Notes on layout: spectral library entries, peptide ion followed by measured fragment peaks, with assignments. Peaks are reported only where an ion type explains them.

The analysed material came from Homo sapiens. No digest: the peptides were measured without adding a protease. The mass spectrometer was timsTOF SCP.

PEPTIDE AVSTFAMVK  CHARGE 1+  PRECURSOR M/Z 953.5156
249.125 [6] (int(TF))
318.151 [17] (int(STF-H2O))
336.161 [7] (int(STF))
341.183 [16] (b4-H2O)
350.157 [6] (int(FAM))
359.196 [12] (b4)
377.222 [47] (y3)
407.195 [48] (int(STFA))
448.259 [61] (y4)
488.254 [51] (b5-H2O)
506.265 [41] (b5)
549.300 [7] (a6)
559.287 [55] (b6-H2O)
577.299 [100] (b6)
595.330 [68] (y5)
680.345 [27] (a7)
690.326 [35] (b7-H2O)
696.372 [30] (y6)
708.338 [62] (b7)
783.411 [35] (y7)
789.401 [8] (b8-H2O)
807.407 [12] (b8)
How sure: 99%

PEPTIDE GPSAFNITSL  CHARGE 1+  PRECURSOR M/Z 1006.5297
375.208 [8] (int(FNI))
420.192 [10] (int(SAFN))
442.206 [10] (b5-H2O)
476.256 [11] (int(FNIT))
517.243 [17] (int(PSAFN))
557.235 [51] (b6-NH3)
574.262 [25] (b6)
659.351 [36] (a7)
669.334 [22] (b7-H2O)
670.325 [100] (b7-NH3)
687.347 [89] (b7)
770.381 [19] (b8-H2O)
788.392 [28] (b8)
847.429 [8] (a9)
857.421 [22] (b9-H2O)
875.429 [12] (b9)
988.512 [32] (prec-H2O)
How sure: 99%

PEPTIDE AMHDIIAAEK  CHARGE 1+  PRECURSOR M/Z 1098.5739
455.176 [100] (b4)
497.222 [27] (int(MHDI))
568.254 [92] (b5)
644.397 [16] (y6)
645.410 [6] (y6 isotope)
653.346 [16] (a6)
681.338 [98] (b6)
752.379 [59] (b7)
759.440 [10] (y7)
823.433 [49] (b8)
896.490 [39] (y8)
952.464 [29] (b9)
1080.570 [13] (prec-H2O)
How sure: 99%